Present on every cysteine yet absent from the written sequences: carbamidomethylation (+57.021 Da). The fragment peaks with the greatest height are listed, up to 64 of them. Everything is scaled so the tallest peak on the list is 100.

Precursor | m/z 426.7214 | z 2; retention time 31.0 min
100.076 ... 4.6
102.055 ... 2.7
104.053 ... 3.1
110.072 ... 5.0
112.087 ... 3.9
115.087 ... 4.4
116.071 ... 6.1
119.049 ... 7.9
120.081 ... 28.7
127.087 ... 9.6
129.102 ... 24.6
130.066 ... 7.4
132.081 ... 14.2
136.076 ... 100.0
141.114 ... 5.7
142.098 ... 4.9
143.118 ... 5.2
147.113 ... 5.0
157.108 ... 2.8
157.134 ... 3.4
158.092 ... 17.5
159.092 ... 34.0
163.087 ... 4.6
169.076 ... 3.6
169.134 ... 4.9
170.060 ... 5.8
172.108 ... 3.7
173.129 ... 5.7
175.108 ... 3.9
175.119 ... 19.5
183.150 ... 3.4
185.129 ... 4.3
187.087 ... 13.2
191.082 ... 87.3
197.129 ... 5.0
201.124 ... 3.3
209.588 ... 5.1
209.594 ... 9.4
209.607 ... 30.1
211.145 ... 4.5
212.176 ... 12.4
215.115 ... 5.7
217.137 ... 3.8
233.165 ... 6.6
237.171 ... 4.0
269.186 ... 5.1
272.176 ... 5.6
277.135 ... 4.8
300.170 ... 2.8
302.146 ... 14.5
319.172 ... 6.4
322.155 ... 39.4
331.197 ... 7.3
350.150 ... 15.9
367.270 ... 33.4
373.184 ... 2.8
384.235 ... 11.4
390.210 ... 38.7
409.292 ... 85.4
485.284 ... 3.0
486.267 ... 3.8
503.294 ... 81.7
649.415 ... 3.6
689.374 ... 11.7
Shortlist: {"YWLASGR": 0.99}
Formula: C40H57N11O10
Calculated monoisotopic mass: 851.4290 Da
Precursor mass error: -0.9 ppm
Matched intensity: 45%
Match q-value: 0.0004
Order not fixed by the main ion series: S5-G6
Peaks accounted for:
136.076 → imm(Y)
503.294 → y5
322.155 → a2
390.210 → y4
159.092 → imm(W)
175.119 → y1
158.092 → y1-NH3
350.150 → b2
302.146 → y3-NH3
689.374 → y6
319.172 → y3
215.115 → y2-NH3
272.176 → int(WL-CO)
185.129 → int(LA)
112.087 → imm(R-NH3)
486.267 → y5-NH3
157.134 → int(LA-CO)
485.284 → y5-H2O
300.170 → int(WL)
157.108 → y1-H2O
373.184 → y4-NH3

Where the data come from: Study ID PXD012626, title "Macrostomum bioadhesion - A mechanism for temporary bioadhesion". The biological material was derived from Macrostomum lignano. Sample conditions: strain: DV1. The peptides come from proteins digested with trypsin. Mass spectrometer: Q Exactive. Fragmentation method: HCD.